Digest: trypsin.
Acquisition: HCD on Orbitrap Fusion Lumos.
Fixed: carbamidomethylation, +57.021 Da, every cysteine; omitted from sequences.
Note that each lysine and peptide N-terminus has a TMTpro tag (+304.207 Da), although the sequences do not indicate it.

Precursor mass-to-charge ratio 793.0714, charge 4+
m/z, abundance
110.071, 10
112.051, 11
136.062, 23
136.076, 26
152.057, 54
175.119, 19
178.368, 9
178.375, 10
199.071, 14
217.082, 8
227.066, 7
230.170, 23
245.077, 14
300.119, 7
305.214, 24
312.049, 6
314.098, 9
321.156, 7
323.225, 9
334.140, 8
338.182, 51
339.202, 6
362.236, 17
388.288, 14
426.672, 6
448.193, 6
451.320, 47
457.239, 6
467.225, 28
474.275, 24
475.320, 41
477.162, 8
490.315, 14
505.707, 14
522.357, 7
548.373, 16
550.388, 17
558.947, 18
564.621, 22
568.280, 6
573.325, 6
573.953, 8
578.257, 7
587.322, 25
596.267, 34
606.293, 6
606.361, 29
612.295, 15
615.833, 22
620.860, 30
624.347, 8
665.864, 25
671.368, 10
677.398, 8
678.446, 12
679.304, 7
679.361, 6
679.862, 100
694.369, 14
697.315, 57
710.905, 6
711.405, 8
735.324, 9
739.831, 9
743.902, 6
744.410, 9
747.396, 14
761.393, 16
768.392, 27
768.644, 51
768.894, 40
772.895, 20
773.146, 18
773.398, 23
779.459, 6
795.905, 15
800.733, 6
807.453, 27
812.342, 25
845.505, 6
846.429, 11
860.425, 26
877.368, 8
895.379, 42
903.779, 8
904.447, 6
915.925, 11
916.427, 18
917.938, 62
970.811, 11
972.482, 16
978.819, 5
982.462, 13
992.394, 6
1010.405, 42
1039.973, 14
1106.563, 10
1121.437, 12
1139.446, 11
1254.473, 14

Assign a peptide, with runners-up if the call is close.
GLMAGGRPEGQYS[Phospho]EDEDT[Phospho]DTEEYR
Estimated probability: 0.98
Competing matches: none close

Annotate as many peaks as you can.
136.076 Imm-Y, 175.119 y1, 199.071 int DT-H2O, 217.082 int DT, 227.066 int ED-H2O, 245.077 int ED, 305.214 cleaved tag, 321.156 y2-NH3, 338.182 y2, 362.236 b1, 448.193 y7-H3PO4 2+, 467.225 y3, 474.275 b7 2+, 475.320 b2, 505.707 y8-H3PO4 2+, 578.257 y4-H2O, 587.322 b9 2+, 596.267 y4, 606.361 b3, 615.833 b10 2+, 677.398 b4, 679.304 y5-H2O, 679.862 b11 2+, 697.315 y5, 761.393 b12 2+, 795.905 b13-H3PO4 2+, 812.342 y6, 860.425 b14-H3PO4 2+, 895.379 y7-H3PO4, 917.938 b15-H3PO4 2+, 982.462 b16-H3PO4 2+, 1010.405 y8-H3PO4, 1039.973 b17-H3PO4 2+, 1139.446 y9-H3PO4, 1254.473 y10-H3PO4

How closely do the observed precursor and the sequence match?
The theoretical m/z is 793.0721, which gives an error of -0.9 ppm.

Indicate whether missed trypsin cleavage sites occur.
No, none.

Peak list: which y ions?
y1, y2, y3, y4, y5 and y6.

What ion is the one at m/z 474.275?
The peak at m/z 474.275 belongs to b7 2+, i.e. the first 7 residues (GLMAGGR), charge 2+.